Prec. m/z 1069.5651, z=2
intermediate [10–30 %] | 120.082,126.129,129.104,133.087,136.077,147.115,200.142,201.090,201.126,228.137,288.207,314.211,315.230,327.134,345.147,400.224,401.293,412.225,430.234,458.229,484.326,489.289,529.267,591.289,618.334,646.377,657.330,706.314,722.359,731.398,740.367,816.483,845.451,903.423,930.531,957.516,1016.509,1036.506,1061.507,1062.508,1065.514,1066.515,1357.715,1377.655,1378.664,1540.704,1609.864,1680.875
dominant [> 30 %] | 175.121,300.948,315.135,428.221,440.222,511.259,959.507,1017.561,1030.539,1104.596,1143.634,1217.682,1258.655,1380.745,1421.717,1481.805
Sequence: ETGGLAQTYLSSNGLNMLIR, firm
Modifications: none | Formula: C91H152N26O31S | Calculated mass: 2137.0838 Da | Mass error: +14.9 ppm | Cleavages seen: 14 of 19 | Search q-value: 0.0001 | Protein: ATP-dependent helicase/deoxyribonuclease subunit B (addB, A0A2X0QQK9) | Species: Brochothrix thermosphacta | Measured neutral mass: 2137.116 Da | Residues whose order the peaks leave open: E1-G4, G14-L15, N16-M17
Marked peaks:
175.121: y1+ +R
288.207: y2+ +I
401.293: y3+ +L
646.377: y5+ +NM
816.483: y7+ +GL
930.531: y8+ +N
1017.561: y9+ +S
1104.596: y10+ +S
1217.682: y11+ +L
1380.745: y12+ +Y
1481.805: y13+ +T
1609.864: y14+ +Q
1680.875: y15+ +A
345.147: b4+
458.229: b5+ +L
529.267: b6+ +A
657.330: b7+ +Q
327.134: b4-H2O+
440.222: b5-H2O+
511.259: b6-H2O+
740.367: b8-H2O+
903.423: b9-H2O+
1016.509: b10-H2O+
430.234: a5+
200.142: internal LN-CO
201.126: internal LS
228.137: internal LN
136.077: imm Y

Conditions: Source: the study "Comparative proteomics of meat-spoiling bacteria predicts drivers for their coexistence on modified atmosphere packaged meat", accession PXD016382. Sample details: material: bacterial cells; medium: meat simulation medium; time: exponential growth phase. Proteolysis was carried out with trypsin. For these measurements the instrument was Q Exactive HF-X and fragmentation was done by HCD.